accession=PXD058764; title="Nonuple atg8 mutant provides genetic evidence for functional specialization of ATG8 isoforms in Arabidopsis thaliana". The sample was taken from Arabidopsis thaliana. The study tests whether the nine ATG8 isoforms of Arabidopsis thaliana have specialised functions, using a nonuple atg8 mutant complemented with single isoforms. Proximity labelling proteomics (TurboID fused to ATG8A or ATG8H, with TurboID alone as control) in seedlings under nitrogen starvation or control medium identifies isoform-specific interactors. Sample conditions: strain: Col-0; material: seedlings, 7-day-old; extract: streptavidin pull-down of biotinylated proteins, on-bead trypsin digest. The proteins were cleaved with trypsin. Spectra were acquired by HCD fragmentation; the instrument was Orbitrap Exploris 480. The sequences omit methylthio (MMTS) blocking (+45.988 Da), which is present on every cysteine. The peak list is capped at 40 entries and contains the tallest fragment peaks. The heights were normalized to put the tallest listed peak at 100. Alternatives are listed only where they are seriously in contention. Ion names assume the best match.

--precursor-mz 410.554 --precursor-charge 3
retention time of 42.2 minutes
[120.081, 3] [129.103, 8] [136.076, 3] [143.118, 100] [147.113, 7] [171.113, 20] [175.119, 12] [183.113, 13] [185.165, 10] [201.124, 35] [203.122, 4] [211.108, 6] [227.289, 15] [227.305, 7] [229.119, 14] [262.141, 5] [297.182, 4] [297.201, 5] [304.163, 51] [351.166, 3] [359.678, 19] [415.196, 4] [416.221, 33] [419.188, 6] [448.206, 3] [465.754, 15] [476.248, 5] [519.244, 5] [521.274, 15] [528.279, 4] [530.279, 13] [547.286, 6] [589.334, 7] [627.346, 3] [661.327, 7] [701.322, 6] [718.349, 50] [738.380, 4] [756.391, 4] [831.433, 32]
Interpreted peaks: y1+ +R at 175.119, y2+ +E at 304.163, y3+ +D at 419.188, y4+ +K at 547.286, y5+ +N at 661.327, y6+ +G at 718.349, y6++ at 359.678, y7+ +L at 831.433, y7++ at 416.221, y8++ +V at 465.754, y9++ +E at 530.279, b2+ +GL at 171.113, b10++ at 528.279, y6-NH3+ at 701.322, y6-NH3++ at 351.166, y9-H2O++ at 521.274, a2+ at 143.118, internal-EV-CO at 201.124, internal-EV-H2O at 211.108, internal-EV at 229.119, internal-GNKD at 415.196
First choice: GLEVLGNKDER
Confidence: high
Other candidates: none in contention
Mods: none
Theoretical neutral mass: 1228.6412 Da
Intensity explained: 80%
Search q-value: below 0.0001
Precursor neutral mass: 1228.640 Da